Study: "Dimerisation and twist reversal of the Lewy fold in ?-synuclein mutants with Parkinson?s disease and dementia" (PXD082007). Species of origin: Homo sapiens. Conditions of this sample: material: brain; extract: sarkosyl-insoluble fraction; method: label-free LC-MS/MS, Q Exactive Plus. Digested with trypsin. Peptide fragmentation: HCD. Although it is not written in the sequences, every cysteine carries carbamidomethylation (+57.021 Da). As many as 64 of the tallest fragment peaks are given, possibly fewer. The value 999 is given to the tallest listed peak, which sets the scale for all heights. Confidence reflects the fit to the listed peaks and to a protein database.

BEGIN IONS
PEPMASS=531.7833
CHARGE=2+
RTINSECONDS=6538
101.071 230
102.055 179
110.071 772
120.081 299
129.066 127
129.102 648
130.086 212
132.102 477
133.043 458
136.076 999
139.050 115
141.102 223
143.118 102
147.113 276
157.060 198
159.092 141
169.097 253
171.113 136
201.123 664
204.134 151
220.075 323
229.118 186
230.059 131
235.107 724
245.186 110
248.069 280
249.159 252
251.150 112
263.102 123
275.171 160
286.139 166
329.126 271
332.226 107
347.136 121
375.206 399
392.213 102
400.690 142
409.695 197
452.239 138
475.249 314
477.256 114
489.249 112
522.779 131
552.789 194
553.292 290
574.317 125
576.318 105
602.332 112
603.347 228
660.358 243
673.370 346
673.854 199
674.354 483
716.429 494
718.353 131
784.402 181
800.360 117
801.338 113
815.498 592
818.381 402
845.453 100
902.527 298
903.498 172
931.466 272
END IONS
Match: CSVIRDSLL (confidence 0.99)
Modified residues: only the fixed ones | Molecular formula: C44H79N13O15S | Calculated mass: 1061.5539 Da | Error: -1.8 ppm | Explained intensity: 30% | Backbone bonds with an ion: 6 of 8 | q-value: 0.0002 | Organism: Homo sapiens | Neutral mass: 1061.552 Da | Residues whose order the peaks leave open: R5-S7
Assignments:
ion	m/z
y7+	815.498
y6+	716.429
y1+	132.102
a1+	133.043
b7+	818.381
a2+	220.075
y8+	902.527
b2+	248.069
b8+	931.466
b3-H2O+	329.126
y5+	603.347
b7++	409.695
b7-H2O++	400.690
prec-H2O++	522.779
b2-H2O+	230.059
b3+	347.136
y2+	245.186